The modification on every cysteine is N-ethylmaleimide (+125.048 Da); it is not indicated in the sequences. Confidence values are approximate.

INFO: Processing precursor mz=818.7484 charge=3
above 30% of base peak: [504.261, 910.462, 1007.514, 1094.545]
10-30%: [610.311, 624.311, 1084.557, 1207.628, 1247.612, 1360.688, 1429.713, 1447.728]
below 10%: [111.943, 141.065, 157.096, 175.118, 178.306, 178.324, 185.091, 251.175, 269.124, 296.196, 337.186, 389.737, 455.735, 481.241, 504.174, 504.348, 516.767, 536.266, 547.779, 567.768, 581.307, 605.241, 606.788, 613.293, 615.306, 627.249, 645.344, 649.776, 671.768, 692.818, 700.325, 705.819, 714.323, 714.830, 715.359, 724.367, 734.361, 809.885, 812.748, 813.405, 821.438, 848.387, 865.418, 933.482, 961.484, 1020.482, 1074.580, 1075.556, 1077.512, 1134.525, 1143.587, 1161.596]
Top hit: ASQPSAGHGNLGGLLSPPLSSSYTR
P(correct): 0.99
Backbone bonds with an ion: 12 of 24
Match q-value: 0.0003
Measured neutral mass: 2453.223 Da
Residues whose order the peaks leave open: A1-Q3, P4-L11, S21-T24
Ions assigned: y9^2+ 504.261, y9 1007.514, y10 1094.545, y8 910.462, y22^2+ 1084.557, b14 1247.612, b16 1447.728, b15 1360.688, b16-18 1429.713, y11 1207.628, b14^2+ 624.311, y8^2+ 455.735, b13 1134.525, b14-18^2+ 615.306, y10^2+ 547.779, b16-18^2+ 715.359, b13^2+ 567.768, y22-18^2+ 1075.556, y6 700.325, y7 813.405, internal-PS-28 157.096, b16^2+ 724.367, b11 1020.482, parent-18^3+ 812.748, y5 613.293, b3-18 269.124, b2-18 141.065, b12 1077.512, internal-PS 185.091, y1 175.118

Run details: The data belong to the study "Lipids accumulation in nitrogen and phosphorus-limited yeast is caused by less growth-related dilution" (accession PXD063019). The study covers Yarrowia lipolytica and Rhodotorula toruloides. Experimental condition: strain: IFO0880; material: cells; method: label-free data-dependent acquisition, Orbitrap Fusion Lumos. The proteins were cleaved with trypsin. MS2 fragmentation method: HCD.